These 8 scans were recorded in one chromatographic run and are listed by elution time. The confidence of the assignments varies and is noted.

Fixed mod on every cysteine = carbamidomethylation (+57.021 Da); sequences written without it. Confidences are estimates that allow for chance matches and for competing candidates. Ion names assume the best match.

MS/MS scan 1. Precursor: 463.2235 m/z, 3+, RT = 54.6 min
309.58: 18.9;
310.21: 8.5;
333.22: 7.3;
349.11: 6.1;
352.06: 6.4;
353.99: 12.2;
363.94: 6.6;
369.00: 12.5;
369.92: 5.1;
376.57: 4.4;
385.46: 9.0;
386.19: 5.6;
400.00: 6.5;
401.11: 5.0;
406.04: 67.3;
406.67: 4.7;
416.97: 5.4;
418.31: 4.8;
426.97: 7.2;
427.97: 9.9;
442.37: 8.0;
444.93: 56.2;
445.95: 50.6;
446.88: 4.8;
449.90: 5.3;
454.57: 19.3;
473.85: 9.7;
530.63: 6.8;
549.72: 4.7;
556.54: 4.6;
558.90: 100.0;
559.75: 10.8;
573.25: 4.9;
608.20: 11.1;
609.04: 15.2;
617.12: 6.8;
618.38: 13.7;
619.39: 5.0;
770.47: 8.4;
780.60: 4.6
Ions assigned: {"333.22": "y3", "618.38": "y6", "473.85": "y9^2", "530.63": "y10^2", "353.99": "y10^3", "558.90": "y11^2", "608.20": "y12^2", "406.04": "y12^3", "770.47": "b8", "619.39": "y6 13C"}
Suggested sequence: GDVGIRGDP[+15.9949]GDTGR
ID confidence: 35%
Competing matches: none found

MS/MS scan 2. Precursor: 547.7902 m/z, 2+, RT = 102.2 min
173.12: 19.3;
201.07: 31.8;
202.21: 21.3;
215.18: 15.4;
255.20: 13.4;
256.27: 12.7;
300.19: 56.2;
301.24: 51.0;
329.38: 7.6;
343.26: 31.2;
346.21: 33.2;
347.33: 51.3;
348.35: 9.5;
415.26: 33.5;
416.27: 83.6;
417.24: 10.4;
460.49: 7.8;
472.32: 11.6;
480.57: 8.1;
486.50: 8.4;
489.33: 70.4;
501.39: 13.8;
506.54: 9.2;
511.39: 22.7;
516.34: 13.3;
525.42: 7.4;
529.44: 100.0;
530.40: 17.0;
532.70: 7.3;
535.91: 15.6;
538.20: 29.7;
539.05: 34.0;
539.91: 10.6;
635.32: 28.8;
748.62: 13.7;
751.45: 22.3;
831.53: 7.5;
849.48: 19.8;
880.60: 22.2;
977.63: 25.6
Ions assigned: {"347.33": "y3", "460.49": "y4", "880.60": "y8", "215.18": "b2", "472.32": "b5", "635.32": "b6", "849.48": "b8", "977.63": "b9", "489.33": "b9^2", "329.38": "y3-H2O", "831.53": "b8-H2O", "539.05": "prec-H2O^2"}
Suggested sequence: DVDAAYITKV
ID confidence: 98%
Competing matches: none found
Molecular formula: C49H79N11O17
Monoisotopic mass: 1093.5655 Da
Intensity explained: 30%
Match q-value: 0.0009
Specificity: one end was not made by the enzyme

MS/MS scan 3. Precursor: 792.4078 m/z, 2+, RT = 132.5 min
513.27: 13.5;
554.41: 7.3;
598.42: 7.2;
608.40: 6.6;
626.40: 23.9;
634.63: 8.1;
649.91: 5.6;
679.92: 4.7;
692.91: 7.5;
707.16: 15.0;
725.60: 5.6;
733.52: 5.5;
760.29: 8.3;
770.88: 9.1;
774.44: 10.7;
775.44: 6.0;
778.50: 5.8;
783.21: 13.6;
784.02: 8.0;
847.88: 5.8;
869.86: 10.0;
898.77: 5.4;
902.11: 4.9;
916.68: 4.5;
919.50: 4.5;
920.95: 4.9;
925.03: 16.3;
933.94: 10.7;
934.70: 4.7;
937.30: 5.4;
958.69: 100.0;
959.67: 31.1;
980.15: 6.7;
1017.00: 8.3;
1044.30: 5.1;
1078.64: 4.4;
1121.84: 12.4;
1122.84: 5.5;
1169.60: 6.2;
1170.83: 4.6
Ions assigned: {"634.63": "y5", "733.52": "y6", "958.69": "y9", "1121.84": "y10", "626.40": "b5", "608.40": "b5-H2O", "598.42": "a5", "959.67": "y9 13C"}
Suggested sequence: ISDFYPGAVTVTWK
ID confidence: 70%
Competing matches: none found

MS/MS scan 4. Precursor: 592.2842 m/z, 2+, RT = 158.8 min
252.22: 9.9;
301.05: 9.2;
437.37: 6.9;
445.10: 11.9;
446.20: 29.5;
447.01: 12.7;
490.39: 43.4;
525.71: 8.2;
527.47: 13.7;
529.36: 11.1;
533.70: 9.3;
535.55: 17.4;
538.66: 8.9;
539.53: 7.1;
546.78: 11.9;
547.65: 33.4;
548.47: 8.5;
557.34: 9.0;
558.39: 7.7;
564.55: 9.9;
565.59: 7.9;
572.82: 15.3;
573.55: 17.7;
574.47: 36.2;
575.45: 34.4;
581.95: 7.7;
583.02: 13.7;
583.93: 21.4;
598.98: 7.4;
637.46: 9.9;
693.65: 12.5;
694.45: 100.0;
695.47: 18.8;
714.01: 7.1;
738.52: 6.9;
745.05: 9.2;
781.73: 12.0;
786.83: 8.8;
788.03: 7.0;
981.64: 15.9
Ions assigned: {"446.20": "y5", "547.65": "y6", "694.45": "y7", "490.39": "b5", "637.46": "b6", "738.52": "b7", "981.64": "b10", "529.36": "y6-H2O", "548.47": "y6 13C", "695.47": "y7 13C"}
Suggested sequence: DFAGVFTDAGLA
ID confidence: 50%
Competing matches: none found

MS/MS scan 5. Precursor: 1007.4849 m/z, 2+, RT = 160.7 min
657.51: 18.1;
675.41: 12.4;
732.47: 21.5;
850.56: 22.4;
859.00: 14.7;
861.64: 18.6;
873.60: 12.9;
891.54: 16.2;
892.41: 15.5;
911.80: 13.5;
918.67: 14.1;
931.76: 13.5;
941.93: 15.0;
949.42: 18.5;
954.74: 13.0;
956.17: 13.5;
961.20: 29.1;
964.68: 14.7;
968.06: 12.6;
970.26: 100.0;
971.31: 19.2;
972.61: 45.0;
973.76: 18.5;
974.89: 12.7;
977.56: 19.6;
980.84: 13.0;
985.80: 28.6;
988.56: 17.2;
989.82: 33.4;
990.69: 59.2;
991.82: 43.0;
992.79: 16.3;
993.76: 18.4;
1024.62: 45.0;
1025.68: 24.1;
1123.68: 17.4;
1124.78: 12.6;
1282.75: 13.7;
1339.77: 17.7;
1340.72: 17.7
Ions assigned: {"732.47": "y8", "861.64": "y9", "1024.62": "y10", "1123.68": "y11", "891.54": "b8", "990.69": "b9", "1282.75": "b11", "873.60": "b8-H2O", "972.61": "b9-H2O", "657.51": "b6-H2O or y7-H2O", "675.41": "y7 or b6", "1339.77": "y13 or b12", "973.76": "b9-H2O 13C", "991.82": "b9 13C", "1025.68": "y10 13C", "1124.78": "y11 13C"}
Suggested sequence: FVSEIVDTVYEGGDSIQVG
ID confidence: 90%
Competing matches: none found
Molecular formula: C89H136N20O33
Monoisotopic mass: 2012.9579 Da
Intensity explained: 44%
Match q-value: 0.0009
Specificity: one end was not made by the enzyme

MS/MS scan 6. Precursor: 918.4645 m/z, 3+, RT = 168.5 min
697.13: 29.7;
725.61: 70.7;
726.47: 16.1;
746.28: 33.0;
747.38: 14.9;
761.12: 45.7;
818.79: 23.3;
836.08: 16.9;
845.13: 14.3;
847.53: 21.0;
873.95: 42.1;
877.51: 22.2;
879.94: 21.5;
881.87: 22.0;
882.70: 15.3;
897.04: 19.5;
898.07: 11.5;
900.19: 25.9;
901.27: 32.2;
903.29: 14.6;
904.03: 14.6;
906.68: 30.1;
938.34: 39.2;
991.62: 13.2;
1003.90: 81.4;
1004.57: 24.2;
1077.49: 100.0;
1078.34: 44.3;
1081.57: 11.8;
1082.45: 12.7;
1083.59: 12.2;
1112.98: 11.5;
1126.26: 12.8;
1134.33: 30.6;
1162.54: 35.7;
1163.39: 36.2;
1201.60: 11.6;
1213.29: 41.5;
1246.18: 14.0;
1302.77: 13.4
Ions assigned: {"1081.57": "y9", "881.87": "y17^2", "938.34": "y18^2", "1003.90": "y19^2", "1077.49": "y20^2", "1134.33": "y21^2", "1162.54": "y22^2", "1213.29": "y23^2", "879.94": "y25^3", "746.28": "b7", "877.51": "b8", "1302.77": "b12", "747.38": "b7 13C"}
Suggested sequence: DPDTGLFMLQLAGPGSAVHQ[+0.9840]LGEELR via the M+1 peak
ID confidence: 70%
Competing matches: DPDTGLFMLQLAGPGSAVHQLGEELR via the M+2 peak (15%)

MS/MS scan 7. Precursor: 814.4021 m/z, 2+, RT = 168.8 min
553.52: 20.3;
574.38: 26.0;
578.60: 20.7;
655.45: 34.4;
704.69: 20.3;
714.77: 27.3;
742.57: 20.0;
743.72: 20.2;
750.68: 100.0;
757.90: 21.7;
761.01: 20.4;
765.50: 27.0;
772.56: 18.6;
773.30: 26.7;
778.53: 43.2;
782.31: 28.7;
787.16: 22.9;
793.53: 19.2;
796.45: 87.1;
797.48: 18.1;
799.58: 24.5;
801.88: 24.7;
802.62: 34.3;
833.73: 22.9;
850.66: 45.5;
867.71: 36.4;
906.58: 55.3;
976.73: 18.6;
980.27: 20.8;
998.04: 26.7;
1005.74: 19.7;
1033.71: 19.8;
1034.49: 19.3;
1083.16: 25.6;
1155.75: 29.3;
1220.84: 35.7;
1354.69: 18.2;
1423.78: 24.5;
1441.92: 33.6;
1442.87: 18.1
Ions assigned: {"778.53": "y7", "906.58": "y9", "1005.74": "y10", "1220.84": "y12", "850.66": "b8", "1441.92": "b13", "704.69": "b6-H2O", "1423.78": "b13-H2O", "1442.87": "b13 13C"}
Suggested sequence: FIFNTVGAFDEISPA
ID confidence: 70%
Competing matches: none found

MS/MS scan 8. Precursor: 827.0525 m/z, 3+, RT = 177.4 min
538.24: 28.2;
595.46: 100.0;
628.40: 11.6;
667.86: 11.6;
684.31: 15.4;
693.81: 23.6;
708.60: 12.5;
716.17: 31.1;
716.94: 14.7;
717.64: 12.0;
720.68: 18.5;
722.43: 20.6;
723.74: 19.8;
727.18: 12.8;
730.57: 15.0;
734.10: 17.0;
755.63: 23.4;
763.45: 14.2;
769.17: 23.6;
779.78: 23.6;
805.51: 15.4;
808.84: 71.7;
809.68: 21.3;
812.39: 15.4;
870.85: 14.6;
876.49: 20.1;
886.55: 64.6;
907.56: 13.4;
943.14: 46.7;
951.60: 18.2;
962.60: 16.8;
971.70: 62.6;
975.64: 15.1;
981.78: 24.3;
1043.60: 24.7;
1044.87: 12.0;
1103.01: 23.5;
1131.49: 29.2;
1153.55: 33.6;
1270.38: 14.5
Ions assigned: {"538.24": "y4", "595.46": "y5", "708.60": "y6", "779.78": "y7", "981.78": "y18^2", "722.43": "b7", "886.55": "b17^2", "943.14": "b18^2", "971.70": "b19^2", "876.49": "y8-H2O", "734.10": "b14-H2O^2", "962.60": "b19-H2O^2"}
Suggested sequence: TVDAMGFFNDATDVTDALGYVTR
ID confidence: 90%
Competing matches: none found
Molecular formula: C108H163N27O38S
Monoisotopic mass: 2478.1373 Da
Intensity explained: 43%
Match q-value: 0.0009
Specificity: one end was not made by the enzyme

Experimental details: The sample was taken from Sus scrofa domesticus. Proteomic characterisation of the extracellular matrix extracted from decellularised porcine breast fatty tissue, used to make hydrogels and porous scaffolds for spatial culture of human breast cells. Decellularisation with detergents (conventional method versus a modified method) was followed by protein extraction with a urea/thiourea gradient and LC-MS/MS identification. Experimental condition: material: decellularized breast fatty tissue extracellular matrix. Protein cleavage by trypsin. Data were collected on LTQ Orbitrap Elite. Fragment m/z values are accurate only to about 0.5.